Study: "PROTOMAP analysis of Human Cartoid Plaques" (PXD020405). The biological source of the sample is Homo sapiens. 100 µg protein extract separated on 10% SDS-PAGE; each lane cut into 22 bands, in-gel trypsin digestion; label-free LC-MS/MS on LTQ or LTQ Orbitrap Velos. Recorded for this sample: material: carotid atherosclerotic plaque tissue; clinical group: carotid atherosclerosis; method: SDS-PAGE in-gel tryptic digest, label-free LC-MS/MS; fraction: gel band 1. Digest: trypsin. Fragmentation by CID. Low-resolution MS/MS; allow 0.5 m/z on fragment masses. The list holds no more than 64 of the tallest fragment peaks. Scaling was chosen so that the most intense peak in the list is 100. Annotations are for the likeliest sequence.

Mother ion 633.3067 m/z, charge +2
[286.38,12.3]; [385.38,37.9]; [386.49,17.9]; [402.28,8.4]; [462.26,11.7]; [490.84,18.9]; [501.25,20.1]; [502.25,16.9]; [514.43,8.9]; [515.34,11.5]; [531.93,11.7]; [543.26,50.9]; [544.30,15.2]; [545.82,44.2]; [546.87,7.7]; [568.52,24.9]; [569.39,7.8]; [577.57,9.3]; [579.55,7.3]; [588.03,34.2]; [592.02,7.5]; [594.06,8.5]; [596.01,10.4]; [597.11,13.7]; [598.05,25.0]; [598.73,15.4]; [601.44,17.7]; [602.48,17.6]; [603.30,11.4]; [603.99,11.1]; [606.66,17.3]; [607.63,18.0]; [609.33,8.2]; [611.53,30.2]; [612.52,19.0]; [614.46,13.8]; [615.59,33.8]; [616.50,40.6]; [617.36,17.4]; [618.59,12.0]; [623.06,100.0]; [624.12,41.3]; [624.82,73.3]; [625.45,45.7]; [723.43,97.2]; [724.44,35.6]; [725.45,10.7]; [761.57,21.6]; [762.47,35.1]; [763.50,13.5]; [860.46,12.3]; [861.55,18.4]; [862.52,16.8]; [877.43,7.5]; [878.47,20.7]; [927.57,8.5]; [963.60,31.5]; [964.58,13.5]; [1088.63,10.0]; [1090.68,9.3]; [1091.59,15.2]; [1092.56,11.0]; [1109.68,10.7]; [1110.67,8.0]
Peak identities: -
Candidates, best first: no peptide assigned